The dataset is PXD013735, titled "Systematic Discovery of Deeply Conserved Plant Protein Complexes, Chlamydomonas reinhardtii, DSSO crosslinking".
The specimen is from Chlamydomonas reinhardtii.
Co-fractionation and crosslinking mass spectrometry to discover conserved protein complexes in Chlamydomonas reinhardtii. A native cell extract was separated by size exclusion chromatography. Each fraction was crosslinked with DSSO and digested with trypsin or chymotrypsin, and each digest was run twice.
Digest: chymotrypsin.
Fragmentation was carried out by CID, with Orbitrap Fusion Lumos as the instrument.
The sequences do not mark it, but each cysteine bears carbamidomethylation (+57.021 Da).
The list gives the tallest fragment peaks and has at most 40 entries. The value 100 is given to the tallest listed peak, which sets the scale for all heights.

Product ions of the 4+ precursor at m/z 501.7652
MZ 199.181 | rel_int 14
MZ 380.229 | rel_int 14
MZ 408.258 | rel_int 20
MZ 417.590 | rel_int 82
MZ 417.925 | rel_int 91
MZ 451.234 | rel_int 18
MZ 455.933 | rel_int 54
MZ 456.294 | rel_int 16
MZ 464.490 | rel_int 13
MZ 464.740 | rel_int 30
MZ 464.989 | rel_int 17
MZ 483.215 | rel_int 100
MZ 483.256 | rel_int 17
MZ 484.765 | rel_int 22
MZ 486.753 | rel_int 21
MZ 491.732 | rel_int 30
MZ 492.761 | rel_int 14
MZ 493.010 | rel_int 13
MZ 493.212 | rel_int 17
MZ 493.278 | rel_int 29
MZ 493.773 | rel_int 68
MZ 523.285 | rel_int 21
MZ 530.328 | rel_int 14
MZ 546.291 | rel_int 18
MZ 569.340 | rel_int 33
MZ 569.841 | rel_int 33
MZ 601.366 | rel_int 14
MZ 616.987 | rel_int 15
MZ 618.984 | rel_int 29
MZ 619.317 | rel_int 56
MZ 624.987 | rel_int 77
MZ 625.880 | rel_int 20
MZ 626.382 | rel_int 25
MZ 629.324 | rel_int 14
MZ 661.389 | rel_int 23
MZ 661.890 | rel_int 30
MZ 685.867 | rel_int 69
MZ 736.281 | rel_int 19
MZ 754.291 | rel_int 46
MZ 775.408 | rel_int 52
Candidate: KRTPKNLAEVLDDSASM(ox)L
How sure: fairly high
Modified residues: oxidation on M17
Monoisotopic mass: 2003.0357 Da
Precursor error: -2.0 ppm
Share of listed intensity explained: 38%
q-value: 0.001
From protein: NADH:ubiquinone oxidoreductase subunit 8 (CHLRE_12g496750v5, Q6V9B1)
Species: Chlamydomonas reinhardtii
Measured neutral mass: 2003.032 Da
Residues whose order the peaks leave open: K1-V10, D13-S14, A15-M17
Fragment annotation:
MZ 199.181 | rel_int 14 | annotation unassigned
MZ 380.229 | rel_int 14 | annotation unassigned
MZ 408.258 | rel_int 20 | annotation unassigned
MZ 417.590 | rel_int 82 | annotation b11+++
MZ 417.925 | rel_int 91 | annotation b11+++ iso1
MZ 451.234 | rel_int 18 | annotation unassigned
MZ 455.933 | rel_int 54 | annotation b12+++
MZ 456.294 | rel_int 16 | annotation unassigned
MZ 464.490 | rel_int 13 | annotation unassigned
MZ 464.740 | rel_int 30 | annotation unassigned
MZ 464.989 | rel_int 17 | annotation unassigned
MZ 483.215 | rel_int 100 | annotation unassigned
MZ 483.256 | rel_int 17 | annotation unassigned
MZ 484.765 | rel_int 22 | annotation unassigned
MZ 486.753 | rel_int 21 | annotation unassigned
MZ 491.732 | rel_int 30 | annotation unassigned
MZ 492.761 | rel_int 14 | annotation unassigned
MZ 493.010 | rel_int 13 | annotation unassigned
MZ 493.212 | rel_int 17 | annotation unassigned
MZ 493.278 | rel_int 29 | annotation unassigned
MZ 493.773 | rel_int 68 | annotation unassigned
MZ 523.285 | rel_int 21 | annotation b14+++
MZ 530.328 | rel_int 14 | annotation unassigned
MZ 546.291 | rel_int 18 | annotation unassigned
MZ 569.340 | rel_int 33 | annotation b10++
MZ 569.841 | rel_int 33 | annotation b10++ iso1
MZ 601.366 | rel_int 14 | annotation unassigned
MZ 616.987 | rel_int 15 | annotation unassigned
MZ 618.984 | rel_int 29 | annotation unassigned
MZ 619.317 | rel_int 56 | annotation unassigned
MZ 624.987 | rel_int 77 | annotation b17+++
MZ 625.880 | rel_int 20 | annotation b11++
MZ 626.382 | rel_int 25 | annotation b11++ iso1
MZ 629.324 | rel_int 14 | annotation unassigned
MZ 661.389 | rel_int 23 | annotation unassigned
MZ 661.890 | rel_int 30 | annotation unassigned
MZ 685.867 | rel_int 69 | annotation unassigned
MZ 736.281 | rel_int 19 | annotation y7-H2O
MZ 754.291 | rel_int 46 | annotation y7
MZ 775.408 | rel_int 52 | annotation unassigned